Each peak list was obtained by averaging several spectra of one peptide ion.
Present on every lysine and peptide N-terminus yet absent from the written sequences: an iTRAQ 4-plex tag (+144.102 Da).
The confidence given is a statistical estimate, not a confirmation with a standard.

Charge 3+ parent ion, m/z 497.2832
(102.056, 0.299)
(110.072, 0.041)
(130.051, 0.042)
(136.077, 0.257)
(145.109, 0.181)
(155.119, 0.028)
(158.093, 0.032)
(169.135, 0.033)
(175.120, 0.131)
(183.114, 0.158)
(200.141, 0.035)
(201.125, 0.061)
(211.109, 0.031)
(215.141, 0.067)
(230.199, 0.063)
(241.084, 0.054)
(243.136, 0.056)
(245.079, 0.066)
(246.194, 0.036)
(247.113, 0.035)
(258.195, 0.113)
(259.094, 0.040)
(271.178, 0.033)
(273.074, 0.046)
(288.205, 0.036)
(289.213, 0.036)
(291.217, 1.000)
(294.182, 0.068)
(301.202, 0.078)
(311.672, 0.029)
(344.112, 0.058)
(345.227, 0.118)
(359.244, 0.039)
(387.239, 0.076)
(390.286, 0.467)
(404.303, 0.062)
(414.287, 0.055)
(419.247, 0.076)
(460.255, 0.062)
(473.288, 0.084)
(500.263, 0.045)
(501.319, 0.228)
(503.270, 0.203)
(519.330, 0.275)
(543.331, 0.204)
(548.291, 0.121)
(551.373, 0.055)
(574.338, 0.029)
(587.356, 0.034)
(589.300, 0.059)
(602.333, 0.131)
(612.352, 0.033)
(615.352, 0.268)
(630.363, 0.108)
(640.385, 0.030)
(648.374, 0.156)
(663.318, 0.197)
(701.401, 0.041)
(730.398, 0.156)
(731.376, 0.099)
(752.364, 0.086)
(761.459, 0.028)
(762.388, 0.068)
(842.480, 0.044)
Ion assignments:
ion	m/z
y1 +K	291.22
y2 +V	390.29
y3 +E	519.33
y4 +E	648.37
y5 +L	761.46
b1 +I	258.20
b2 +E	387.24
b4 +DI	615.35
b6 +NL	842.48
y3-H2O	501.32
y4-H2O	630.36
a1	230.20
a2	359.24
a4	587.36
LE-CO internal	215.14
EE-H2O internal	241.08
LE internal	243.14
ED internal	245.08
EE internal	259.09
imm. E	102.06
cleaved tag	145.11
Sequence: IEDINLEEVK
Confidence: almost certain, 99%
Formula: C60[13C]6H112N14[15N]2O22
Bonds covered: 8 of 9
Species: Plasmodium falciparum

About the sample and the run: Sample source (organism): Plasmodium falciparum. Fragmentation technique: HCD.